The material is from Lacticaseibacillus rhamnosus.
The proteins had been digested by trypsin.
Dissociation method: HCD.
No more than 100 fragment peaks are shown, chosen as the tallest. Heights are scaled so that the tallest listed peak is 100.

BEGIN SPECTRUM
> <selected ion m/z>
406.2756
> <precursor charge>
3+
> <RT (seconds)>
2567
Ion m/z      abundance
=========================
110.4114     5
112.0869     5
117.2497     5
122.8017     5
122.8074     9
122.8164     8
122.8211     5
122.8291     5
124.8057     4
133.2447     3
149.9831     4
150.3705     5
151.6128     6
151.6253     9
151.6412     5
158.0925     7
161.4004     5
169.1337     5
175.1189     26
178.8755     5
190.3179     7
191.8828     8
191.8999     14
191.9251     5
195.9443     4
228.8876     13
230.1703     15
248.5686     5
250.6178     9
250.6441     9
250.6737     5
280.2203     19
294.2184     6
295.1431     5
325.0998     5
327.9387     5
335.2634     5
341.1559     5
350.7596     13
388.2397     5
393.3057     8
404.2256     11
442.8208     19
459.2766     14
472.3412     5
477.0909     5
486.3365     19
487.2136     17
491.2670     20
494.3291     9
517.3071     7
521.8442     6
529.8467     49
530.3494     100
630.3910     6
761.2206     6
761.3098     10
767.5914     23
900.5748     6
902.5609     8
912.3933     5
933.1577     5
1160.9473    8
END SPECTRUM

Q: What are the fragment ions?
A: y1 +R at 175.1189, y4 +ASA at 404.2256, y5 +I at 517.3071, y6 +L at 630.3910, b1++ +(+229.16)-K(+229.16) at 294.2184, b2++ +L at 350.7596, b4++ +IA at 442.8208, b5++ +S at 486.3365, y1-NH3 at 158.0925, y5-NH3++ at 250.6441, R-NH3 immonium at 112.0869, whole tag at 230.1703

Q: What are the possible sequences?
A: (+229.16)-K(+229.16)LIASAR
P(correct): 99%

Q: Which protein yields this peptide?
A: Ribosome maturation factor RimP (rimP, A0AAC9LW87), residues 156 to 162.

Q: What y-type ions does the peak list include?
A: y1, y4, y5 and y6.